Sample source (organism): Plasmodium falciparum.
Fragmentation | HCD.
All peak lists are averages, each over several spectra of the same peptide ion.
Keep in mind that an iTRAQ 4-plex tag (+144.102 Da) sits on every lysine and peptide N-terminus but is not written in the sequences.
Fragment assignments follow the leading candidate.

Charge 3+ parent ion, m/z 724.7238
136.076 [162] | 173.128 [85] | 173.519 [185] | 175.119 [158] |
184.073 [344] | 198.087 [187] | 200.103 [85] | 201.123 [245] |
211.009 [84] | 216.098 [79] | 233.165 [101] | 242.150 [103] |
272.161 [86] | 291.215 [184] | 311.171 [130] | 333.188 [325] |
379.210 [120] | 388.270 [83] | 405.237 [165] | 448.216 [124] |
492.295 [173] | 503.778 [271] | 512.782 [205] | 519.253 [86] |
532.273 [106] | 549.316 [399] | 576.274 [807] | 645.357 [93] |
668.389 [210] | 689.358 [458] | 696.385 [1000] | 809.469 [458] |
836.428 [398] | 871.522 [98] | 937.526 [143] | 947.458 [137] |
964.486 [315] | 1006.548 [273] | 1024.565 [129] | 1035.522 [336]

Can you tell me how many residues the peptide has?
The peptide is 19 residues long.

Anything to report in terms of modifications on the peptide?
No, none to report.

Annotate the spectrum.
136.076 imm Y, 173.128 internal SL-CO, 175.119 y1+, 200.103 internal AQ, 201.123 internal SL, 216.098 y4-NH3++, 242.150 internal IQ, 272.161 internal SLA, 333.188 y3+, 379.210 b2+, 448.216 y4+, 492.295 b3+, 519.253 y5+, 549.316 b4+, 576.274 y6+, 668.389 a5+, 689.358 y7+, 696.385 b5+, 809.469 b6+, 836.428 y8+, 937.526 b7+, 947.458 y9-NH3+, 964.486 y9+, 1006.548 b8-H2O+, 1024.565 b8+, 1035.522 y10+

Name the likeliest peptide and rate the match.
#1 AYIGFIQSLAQFLGADASR: 0.99

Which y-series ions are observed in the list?
y1, y3, y4, y5, y6, y7, y8, y9 and y10.

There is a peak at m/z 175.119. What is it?
m/z 175.119 represents y1+, namely the last residue (R), charge 1+.